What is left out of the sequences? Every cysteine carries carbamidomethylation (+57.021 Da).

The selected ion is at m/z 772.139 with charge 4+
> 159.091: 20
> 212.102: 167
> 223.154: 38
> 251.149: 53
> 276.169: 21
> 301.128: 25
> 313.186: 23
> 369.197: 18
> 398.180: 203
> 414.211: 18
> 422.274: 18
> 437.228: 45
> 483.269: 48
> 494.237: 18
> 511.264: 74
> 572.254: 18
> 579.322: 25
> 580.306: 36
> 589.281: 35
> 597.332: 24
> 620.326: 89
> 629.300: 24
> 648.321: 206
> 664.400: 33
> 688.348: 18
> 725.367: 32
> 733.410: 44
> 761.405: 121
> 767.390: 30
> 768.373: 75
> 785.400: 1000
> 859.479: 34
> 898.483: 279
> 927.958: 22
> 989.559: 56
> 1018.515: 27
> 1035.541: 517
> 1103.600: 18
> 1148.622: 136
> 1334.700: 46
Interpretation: QALLNGIADGTIDM(+15.99)ITSDHNPIDIEFKK
Posterior probability: 60%
Could also be: anything else (prob. 40%)
Fragment assignments:
| m/z | ion |
|---|---|
| 313.186 | b3 |
| 422.274 | y3 |
| 579.322 | b6-H2O |
| 580.306 | b6-NH3 |
| 597.332 | b6 |
| 664.400 | y5 |
| 989.559 | y8 |
| 1103.600 | y9 |

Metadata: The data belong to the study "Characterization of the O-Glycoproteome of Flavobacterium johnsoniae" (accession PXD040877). This sample is of Flavobacterium johnsoniae UW101 origin. Recorded for this sample: strain: UW101; material: soluble fraction; extract: SDS-PAGE gel bands, trypsin digest. Digestion protease: trypsin. For these measurements the instrument was Orbitrap Fusion Lumos.